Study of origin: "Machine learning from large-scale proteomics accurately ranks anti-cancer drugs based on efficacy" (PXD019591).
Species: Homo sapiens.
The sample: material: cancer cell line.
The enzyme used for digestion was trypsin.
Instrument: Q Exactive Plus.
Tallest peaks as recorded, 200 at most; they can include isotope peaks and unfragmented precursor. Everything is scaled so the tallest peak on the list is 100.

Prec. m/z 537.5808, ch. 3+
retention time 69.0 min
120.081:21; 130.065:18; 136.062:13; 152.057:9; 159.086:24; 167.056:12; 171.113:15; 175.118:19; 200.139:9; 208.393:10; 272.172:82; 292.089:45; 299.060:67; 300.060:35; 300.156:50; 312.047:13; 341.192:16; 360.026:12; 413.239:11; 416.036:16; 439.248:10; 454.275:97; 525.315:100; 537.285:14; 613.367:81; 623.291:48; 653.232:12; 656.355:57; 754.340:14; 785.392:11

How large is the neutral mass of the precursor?
1609.721 Da, the result of (m/z minus 1.00728) times 3.

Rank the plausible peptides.
LGELWEEMALS(+79.97)PR
Reliability: confident, 99%

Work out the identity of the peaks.
b(2): 171.113
y(1): 175.118
y(2): 272.172
b(3): 300.156
y(3)-H3PO4: 341.192
b(4): 413.239
y(4)-H3PO4: 454.275
y(5)-H3PO4: 525.315
y(5): 623.291
y(6)-H3PO4: 656.355
y(6): 754.340
y(7)-H3PO4: 785.392

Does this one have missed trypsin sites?
None.

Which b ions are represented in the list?
b2, b3 and b4.

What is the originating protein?
G patch domain-containing protein 2-like (GPATCH2L, Q9NWQ4), residues 21 to 33.